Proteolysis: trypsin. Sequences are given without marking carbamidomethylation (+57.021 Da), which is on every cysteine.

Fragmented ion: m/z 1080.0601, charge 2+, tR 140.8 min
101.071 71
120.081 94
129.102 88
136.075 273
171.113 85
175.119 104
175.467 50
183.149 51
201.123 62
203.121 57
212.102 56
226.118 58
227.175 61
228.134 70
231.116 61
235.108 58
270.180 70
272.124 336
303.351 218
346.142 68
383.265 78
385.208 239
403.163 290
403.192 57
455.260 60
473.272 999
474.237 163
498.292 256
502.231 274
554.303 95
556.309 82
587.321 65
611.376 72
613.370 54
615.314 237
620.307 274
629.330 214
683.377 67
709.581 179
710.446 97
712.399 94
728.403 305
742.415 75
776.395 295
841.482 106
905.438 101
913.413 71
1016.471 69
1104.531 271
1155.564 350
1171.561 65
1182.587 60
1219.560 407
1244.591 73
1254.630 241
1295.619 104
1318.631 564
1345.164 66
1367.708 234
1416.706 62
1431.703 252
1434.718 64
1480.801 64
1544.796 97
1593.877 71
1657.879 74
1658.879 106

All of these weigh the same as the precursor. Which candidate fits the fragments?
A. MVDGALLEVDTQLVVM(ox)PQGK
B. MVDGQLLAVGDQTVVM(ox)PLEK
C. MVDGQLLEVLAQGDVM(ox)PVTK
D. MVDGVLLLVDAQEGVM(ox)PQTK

Best fit: D
Tally of matched b and y ions: 3 for A, 3 for B, 3 for C and 17 for D.

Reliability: 99%
Ions assigned: {"101.071": "immonium Q", "129.102": "y1-18", "203.121": "a2", "226.118": "internal PQ", "227.175": "internal LL", "231.116": "b2", "270.180": "internal GVL", "272.124": "internal VDG", "346.142": "b3", "383.265": "internal GVLL", "385.208": "internal DGVL", "403.163": "b4", "455.260": "y4-18", "473.272": "y4", "474.237": "a5", "502.231": "b5", "556.309": "y5-64", "587.321": "a6", "615.314": "b6", "620.307": "y5", "712.399": "y7-64", "728.403": "b7", "776.395": "y7", "841.482": "b8", "905.438": "y8", "1016.471": "y9-17", "1104.531": "y10", "1155.564": "y11-64", "1219.560": "y11", "1254.630": "y12-64", "1318.631": "y12", "1367.708": "y13-64", "1431.703": "y13", "1480.801": "y14-64", "1544.796": "y14", "1593.877": "y15-64", "1657.879": "y15", "1658.879": "y15 M+1"}